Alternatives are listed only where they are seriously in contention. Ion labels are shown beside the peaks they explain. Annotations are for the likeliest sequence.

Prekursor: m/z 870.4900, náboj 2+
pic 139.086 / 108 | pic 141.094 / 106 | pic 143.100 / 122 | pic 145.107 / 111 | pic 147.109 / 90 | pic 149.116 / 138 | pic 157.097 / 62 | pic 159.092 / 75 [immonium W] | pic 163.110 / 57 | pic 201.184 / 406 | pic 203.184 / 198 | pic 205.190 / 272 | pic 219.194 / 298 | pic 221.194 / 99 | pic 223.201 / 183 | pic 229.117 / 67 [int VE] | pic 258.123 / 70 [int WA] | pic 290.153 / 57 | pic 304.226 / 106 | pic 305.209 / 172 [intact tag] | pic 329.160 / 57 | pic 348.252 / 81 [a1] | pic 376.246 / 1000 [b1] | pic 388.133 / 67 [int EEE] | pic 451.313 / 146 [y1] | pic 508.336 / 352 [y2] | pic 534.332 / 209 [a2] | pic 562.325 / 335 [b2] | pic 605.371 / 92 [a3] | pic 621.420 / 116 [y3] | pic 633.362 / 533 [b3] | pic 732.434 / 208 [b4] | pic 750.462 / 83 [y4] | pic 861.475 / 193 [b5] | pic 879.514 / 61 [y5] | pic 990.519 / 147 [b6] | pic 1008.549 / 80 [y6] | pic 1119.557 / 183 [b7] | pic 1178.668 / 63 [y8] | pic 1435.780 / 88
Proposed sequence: [iTRAQ8plex]-AWAVEEEIGK[iTRAQ8plex] - 0.99
Modified residues: an iTRAQ 8-plex tag on the N-terminus and an iTRAQ 8-plex tag on K10
Formula: C65[13C]14H126N18[15N]2O23
Calculated monoisotopic mass: 1738.9715 Da
Mass error: -3.5 ppm
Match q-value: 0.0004
Residues the ladder does not order: none

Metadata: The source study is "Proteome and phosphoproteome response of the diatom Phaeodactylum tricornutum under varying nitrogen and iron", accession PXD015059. Source species: Phaeodactylum tricornutum. Experimental condition: material: cells. The protein sample was treated with trypsin for digestion. Instrument | LTQ Orbitrap Velos.